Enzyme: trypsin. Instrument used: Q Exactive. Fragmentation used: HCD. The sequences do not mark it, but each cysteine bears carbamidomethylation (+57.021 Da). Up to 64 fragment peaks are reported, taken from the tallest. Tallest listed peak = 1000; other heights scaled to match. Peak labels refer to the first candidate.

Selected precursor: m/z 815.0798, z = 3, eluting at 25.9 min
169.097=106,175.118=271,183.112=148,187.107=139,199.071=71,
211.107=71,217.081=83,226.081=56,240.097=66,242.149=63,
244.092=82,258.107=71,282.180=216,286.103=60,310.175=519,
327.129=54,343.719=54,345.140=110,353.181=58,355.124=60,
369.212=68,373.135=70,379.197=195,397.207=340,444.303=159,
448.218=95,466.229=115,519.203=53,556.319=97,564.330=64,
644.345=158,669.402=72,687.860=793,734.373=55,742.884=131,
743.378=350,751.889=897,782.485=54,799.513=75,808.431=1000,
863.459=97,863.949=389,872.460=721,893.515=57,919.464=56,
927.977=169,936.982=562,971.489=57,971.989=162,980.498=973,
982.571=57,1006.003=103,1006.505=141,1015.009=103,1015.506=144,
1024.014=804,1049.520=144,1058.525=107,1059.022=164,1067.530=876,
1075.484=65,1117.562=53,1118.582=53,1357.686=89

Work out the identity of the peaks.
mz,ion
169.097,internal VS-18
175.118,y(1)
183.112,a(2)
187.107,internal VS
199.071,internal SE-18
211.107,b(2)
217.081,internal SE
240.097,internal EQ-18
242.149,internal QL
258.107,internal EQ
282.180,a(3)
310.175,b(3)
327.129,internal SEQ-18
343.719,y(5)^2
345.140,internal SEQ
369.212,a(4)
379.197,b(4)-18
397.207,b(4)
444.303,y(3)
466.229,b(5)-18
556.319,y(4)-17
564.330,y(9)^2
644.345,y(10)^2
669.402,y(5)-17
687.860,y(11)^2
742.884,y(12)-18^2
743.378,y(12)-17^2
751.889,y(12)^2
782.485,y(6)-17
799.513,y(6)
808.431,y(13)^2
863.459,y(14)-18^2
863.949,y(14)-17^2
872.460,y(14)^2
927.977,y(15)-18^2
936.982,y(15)^2
971.489,y(16)-18^2
971.989,y(16)-17^2
980.498,y(16)^2
982.571,y(8)-17
1015.009,y(17)-18^2
1015.506,y(17)-17^2
1024.014,y(17)^2
1058.525,y(18)-18^2
1059.022,y(18)-17^2
1067.530,y(18)^2
1357.686,y(11)-17

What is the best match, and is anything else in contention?
1. (pyro)-QVVSSSEQLQSCQAEIIELRR: 99%

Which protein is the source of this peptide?
Keratin, type I cuticular Ha1 (Krt31, Q61765), residues 257 to 277 (other genes whose proteins hold it: 3).

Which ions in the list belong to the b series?
b2, b3 and b4.

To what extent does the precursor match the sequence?
Computed m/z 815.0797, giving +0.1 ppm error.

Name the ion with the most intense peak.
That's y(13)^2 at m/z 808.431, in other words the last 13 residues (LQSCQAEIIELRR), charge 2+.